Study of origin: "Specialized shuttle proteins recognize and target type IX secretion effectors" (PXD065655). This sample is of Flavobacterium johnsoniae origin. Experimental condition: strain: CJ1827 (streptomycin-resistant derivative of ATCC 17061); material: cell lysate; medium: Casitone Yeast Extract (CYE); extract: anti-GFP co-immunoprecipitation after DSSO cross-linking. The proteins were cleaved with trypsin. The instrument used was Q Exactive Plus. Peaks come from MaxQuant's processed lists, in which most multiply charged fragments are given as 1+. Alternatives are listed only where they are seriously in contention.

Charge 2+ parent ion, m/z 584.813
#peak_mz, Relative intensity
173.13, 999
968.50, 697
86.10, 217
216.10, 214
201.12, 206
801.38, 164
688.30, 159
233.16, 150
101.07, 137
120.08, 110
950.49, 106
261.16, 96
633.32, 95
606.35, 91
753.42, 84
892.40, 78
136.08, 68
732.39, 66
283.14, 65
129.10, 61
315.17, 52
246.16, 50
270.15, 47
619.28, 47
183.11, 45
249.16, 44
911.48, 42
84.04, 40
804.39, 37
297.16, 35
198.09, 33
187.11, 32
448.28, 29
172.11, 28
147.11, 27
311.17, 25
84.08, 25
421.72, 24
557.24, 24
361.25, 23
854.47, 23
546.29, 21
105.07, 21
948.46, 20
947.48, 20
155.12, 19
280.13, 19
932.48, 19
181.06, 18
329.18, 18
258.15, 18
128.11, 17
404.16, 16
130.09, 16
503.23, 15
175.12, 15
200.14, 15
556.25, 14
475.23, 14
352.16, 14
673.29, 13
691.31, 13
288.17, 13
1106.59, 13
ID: SINSKEIYSK
Confidence: more likely than not
Neutral mass: 1167.611 Da
Peak labels: 147.11 is y1, 854.47 is y7, 968.50 is y8, 201.12 is b2, 315.17 is b3, 129.10 is y1-18, 130.09 is y1-17, 950.49 is y8-18, 183.11 is b2-18, 297.16 is b3-18, 173.13 is a2, 258.15 is KE internal, 84.04 is imm. E-18, 84.08 is imm. K-17, 86.10 is imm. L/I, 136.08 is imm. Y